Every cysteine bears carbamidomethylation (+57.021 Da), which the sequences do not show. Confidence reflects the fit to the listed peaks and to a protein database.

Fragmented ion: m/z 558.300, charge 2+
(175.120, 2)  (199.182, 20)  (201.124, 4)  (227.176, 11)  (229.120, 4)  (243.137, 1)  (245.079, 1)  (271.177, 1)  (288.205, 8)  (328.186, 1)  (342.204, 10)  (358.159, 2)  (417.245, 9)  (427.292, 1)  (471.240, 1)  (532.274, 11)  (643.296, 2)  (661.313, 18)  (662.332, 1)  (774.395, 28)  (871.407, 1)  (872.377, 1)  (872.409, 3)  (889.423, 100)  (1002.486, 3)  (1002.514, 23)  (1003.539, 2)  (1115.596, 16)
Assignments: y1 +R = 175.120, y2 +L = 288.205, y3 +E = 417.245, y4 +D = 532.274, y5 +E = 661.313, y6 +L = 774.395, y7 +D = 889.423, y8 +L = 1002.514, b2 +IL = 227.176, b3 +D = 342.204, y2-NH3 = 271.177, y5-H2O = 643.296, y7-H2O = 871.407, y7-NH3 = 872.409, a2 = 199.182, p = 1115.596, int LD-CO = 201.124, int LD = 229.120, int ED = 245.079, int DLE = 358.159
Interpretation: ILDLEDELR [99%]
Precursor neutral mass: 1114.585 Da; Residues the ladder does not order: none

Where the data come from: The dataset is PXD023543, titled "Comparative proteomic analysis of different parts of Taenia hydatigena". Sample: Taenia hydatigena. Digestion of the proteins employed trypsin. Run on TripleTOF 5600.